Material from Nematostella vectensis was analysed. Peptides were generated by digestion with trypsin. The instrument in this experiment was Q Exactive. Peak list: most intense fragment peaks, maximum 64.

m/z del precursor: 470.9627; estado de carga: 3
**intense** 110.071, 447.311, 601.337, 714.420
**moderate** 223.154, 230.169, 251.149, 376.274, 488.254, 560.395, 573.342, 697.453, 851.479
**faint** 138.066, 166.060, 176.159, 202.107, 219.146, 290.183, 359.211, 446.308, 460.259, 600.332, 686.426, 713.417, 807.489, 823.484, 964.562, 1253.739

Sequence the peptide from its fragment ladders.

In neutral form, the 3+ precursor at m/z 470.9627 has a mass of 1409.866 Da.

Series: y; read from: C-terminus; start: water plus a proton (19.018):
y1 376.274: +357.256 = K(+229.16)
y2 447.311: +71.037 = A
y3 560.395: +113.084 = L/I
y4 697.453: +137.058 = H
The last y ion falls 713.42 short of MH+, which corresponds to an unassigned stretch

b series read N-terminus first; origin at a proton (1.007):
b1 359.211: +358.204 = E with the terminal +229.16
b2 488.254: +129.043 = E
b3 601.337: +113.083 = L/I
b4 714.420: +113.083 = L/I
b5 851.479: +137.059 = H
b6 964.562: +113.083 = L/I
From the last b ion up to MH+ less water: 428.30 = a gap (could be A + K(+229.16), in either order)

The spectrum is assigned to (tmt)-EELIHLAK(tmt), calculated mass 1409.865 Da. These steps cannot tell L from I.

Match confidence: confident, 99%
Ions assigned:
H immonium: 110.071
internal-IH-CO: 223.154
tag ion: 230.169
internal-IH: 251.149
b1: 359.211
y1: 376.274
y2: 447.311
a2: 460.259
b2: 488.254
y3: 560.395
a3: 573.342
b3: 601.337
a4: 686.426
y4: 697.453
b4: 714.420
a5: 823.484
b5: 851.479
b6: 964.562